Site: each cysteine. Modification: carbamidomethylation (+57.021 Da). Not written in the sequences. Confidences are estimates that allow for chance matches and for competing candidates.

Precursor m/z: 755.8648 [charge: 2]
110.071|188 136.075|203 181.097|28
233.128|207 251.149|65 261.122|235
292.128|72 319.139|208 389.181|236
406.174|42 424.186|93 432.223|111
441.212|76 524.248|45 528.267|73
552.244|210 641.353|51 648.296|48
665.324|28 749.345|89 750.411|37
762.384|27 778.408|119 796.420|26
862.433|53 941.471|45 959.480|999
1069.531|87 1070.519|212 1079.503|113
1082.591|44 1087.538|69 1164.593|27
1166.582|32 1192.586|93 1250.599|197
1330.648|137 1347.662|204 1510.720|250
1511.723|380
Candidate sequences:
1) YPYQPLTTDLHY (confidence 0.99)
Molecular formula: C72H99N15O21
Calculated monoisotopic mass: 1509.7140 Da
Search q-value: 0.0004
Protein: Ceramide synthase 6 (CERS6, Q6ZMG9)
Protein positions: 169-180
Precursor neutral mass: 1509.715 Da
Order taken from the database: T8-D9
Peak labels:
110.071|188 [H immonium] 136.075|203 [Y immonium] 181.097|28 [none]
233.128|207 [a2] 251.149|65 [internal LH] 261.122|235 [b2]
292.128|72 [internal YQ] 319.139|208 [y2] 389.181|236 [internal PYQ]
406.174|42 [b3-H2O] 424.186|93 [b3] 432.223|111 [y3]
441.212|76 [none] 524.248|45 [a4] 528.267|73 [internal PLTTD]
552.244|210 [b4] 641.353|51 [internal PLTTDL] 648.296|48 [y5]
665.324|28 [b11(2+)] 749.345|89 [y6] 750.411|37 [none]
762.384|27 [b6] 778.408|119 [none] 796.420|26 [none]
862.433|53 [y7] 941.471|45 [y8-H2O] 959.480|999 [y8]
1069.531|87 [y9-H2O] 1070.519|212 [y9-NH3] 1079.503|113 [b9]
1082.591|44 [none] 1087.538|69 [y9] 1164.593|27 [a10]
1166.582|32 [none] 1192.586|93 [b10] 1250.599|197 [y10]
1330.648|137 [none] 1347.662|204 [y11] 1510.720|250 [parent]
1511.723|380 [parent 13C]

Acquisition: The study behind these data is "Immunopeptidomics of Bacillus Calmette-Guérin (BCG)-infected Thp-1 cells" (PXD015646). Protease digestion: not performed. Acquisition was done on Orbitrap Fusion Lumos.